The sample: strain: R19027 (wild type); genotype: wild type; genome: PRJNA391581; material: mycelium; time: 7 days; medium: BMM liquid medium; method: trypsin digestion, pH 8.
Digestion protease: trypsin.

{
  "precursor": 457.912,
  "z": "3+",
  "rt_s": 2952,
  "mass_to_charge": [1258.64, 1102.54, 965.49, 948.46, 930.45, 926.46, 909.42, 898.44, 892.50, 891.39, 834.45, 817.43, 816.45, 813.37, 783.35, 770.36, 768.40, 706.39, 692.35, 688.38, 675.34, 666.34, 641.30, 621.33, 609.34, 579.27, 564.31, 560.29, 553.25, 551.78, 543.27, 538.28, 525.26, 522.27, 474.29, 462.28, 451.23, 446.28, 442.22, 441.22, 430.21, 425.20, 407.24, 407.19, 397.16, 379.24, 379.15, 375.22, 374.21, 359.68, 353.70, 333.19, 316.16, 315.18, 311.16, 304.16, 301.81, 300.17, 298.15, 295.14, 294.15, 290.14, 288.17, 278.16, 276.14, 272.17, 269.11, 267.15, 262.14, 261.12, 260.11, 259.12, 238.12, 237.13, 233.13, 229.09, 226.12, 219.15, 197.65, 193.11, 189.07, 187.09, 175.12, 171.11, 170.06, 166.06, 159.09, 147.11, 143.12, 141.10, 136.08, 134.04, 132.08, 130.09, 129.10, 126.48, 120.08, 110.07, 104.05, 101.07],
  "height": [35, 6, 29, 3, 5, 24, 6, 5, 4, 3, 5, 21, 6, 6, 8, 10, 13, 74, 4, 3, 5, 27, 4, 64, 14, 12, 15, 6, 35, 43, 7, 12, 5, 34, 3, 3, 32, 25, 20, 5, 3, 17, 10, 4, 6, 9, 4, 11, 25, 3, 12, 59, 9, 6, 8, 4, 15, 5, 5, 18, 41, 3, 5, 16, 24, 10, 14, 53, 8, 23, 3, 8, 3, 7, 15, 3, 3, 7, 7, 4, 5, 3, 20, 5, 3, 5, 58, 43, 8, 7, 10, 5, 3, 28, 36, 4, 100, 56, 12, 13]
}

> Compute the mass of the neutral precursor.
Mass (neutral) 1370.714 Da, computed as (m/z − 1.00728) × 3.

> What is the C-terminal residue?
Lysine, K.

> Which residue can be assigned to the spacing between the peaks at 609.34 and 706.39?
The match is proline (P): gap 97.05, residue mass 97.05.

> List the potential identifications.
1. LGVHMQPYLWK (very strong)

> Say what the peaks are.
706.39 -> y5, 333.19 -> y2, 159.09 -> immonium W, 110.07 -> immonium H, 147.11 -> y1, 551.78 -> y8(2+), 294.15 -> internal-GVH, 129.10 -> y1-H2O, 1258.64 -> y10, 965.49 -> y7, 130.09 -> y1-NH3, 666.34 -> b6, 446.28 -> y3, 374.21 -> internal-PYL, 926.46 -> b8, 261.12 -> internal-PY, 817.43 -> y6-NH3, 425.20 -> internal-GVHM, 233.13 -> internal-PY-CO, 609.34 -> y4, 269.11 -> internal-HM, 104.05 -> immonium M, 353.70 -> y5(2+), 538.28 -> b5, 136.08 -> immonium Y, 407.24 -> b4, 272.17 -> internal-LW-CO, 316.16 -> y2-NH3, 379.24 -> a4, 143.12 -> a2, 237.13 -> internal-VH, 543.27 -> y8-NH3(2+), 315.18 -> y2-H2O, 909.42 -> b8-NH3, 1102.54 -> y8, 560.29 -> internal-PYLW, 834.45 -> y6, 171.11 -> b2, 300.17 -> internal-LW, 948.46 -> y7-NH3, 260.11 -> internal-MQ, 226.12 -> internal-QP

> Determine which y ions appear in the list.
y1, y2, y3, y4, y5, y6, y7, y8 and y10.